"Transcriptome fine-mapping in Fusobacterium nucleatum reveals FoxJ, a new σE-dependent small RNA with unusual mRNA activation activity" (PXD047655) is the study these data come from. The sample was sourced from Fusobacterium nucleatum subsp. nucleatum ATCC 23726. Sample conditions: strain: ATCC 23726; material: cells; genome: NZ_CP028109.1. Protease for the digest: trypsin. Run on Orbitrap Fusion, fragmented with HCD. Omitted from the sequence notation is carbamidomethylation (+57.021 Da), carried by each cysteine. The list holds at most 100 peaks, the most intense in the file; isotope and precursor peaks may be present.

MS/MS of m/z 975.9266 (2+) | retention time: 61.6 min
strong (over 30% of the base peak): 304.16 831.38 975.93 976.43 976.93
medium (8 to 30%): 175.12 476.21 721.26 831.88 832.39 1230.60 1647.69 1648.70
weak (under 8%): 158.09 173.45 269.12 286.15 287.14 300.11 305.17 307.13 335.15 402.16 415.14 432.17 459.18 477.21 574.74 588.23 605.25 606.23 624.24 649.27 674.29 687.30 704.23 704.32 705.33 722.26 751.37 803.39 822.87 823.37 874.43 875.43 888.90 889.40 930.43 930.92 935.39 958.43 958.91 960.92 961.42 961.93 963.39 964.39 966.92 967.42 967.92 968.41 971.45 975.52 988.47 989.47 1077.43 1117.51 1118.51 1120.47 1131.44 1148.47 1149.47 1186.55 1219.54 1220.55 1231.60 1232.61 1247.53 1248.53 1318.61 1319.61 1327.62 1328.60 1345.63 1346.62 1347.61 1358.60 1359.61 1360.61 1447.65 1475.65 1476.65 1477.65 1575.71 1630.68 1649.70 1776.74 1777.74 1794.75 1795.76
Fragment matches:
175.12 y1
304.16 y2
476.21 y4
605.25 y5
704.32 y6
803.39 y7
874.43 y8
988.47 y9
1117.51 y10
1230.60 y11
1345.63 y12
751.37 y13^2
831.38 y14^2
888.90 y15^2
606.23 b5
721.26 b6
963.39 b8
1077.43 b9
1148.47 b10
574.74 b10^2
1247.53 b11
1475.65 b13
1647.69 b15
1776.74 b16
158.09 y1-NH3
286.15 y2-H2O
287.14 y2-NH3
402.16 y3-NH3
459.18 y4-NH3
687.30 y6-NH3
971.45 y9-NH3
1327.62 y12-H2O
822.87 y14-NH3^2
704.23 b6-NH3
1131.44 b10-NH3
1328.60 b12-H2O
1630.68 b15-NH3
935.39 a8
1120.47 a10
1219.54 a11
1447.65 a13
966.92 precursor-H2O^2
967.42 precursor-NH3^2
975.93 precursor^2
432.17 internal-DCR
305.17 y2 iso1
477.21 y4 iso1
705.33 y6 iso1
722.26 b6 iso1
823.37 y14-NH3^2 iso1
831.88 y14^2 iso1
832.39 y14^2 iso2
875.43 y8 iso1
889.40 y15^2 iso1
964.39 b8 iso1
967.92 precursor-NH3^2 iso1
976.43 precursor^2 iso1
976.93 precursor^2 iso2
989.47 y9 iso1
1118.51 y10 iso1
1149.47 b10 iso1
1220.55 a11 iso1
1231.60 y11 iso1
1232.61 y11 iso2
1248.53 b11 iso1
1476.65 b13 iso1
1477.65 b13 iso2
1648.70 b15 iso1
1649.70 b15 iso2
1777.74 b16 iso1
Ranked matches:
1. SSDCRDLENAVVEGDER	almost certain
Modifications: only the fixed ones | Chemical formula: C75H123N25O34S | Precursor error: +0.1 ppm | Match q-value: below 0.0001 | Protein: Acetate kinase (ackA, Q8RED7) | Observed mass: 1949.839 Da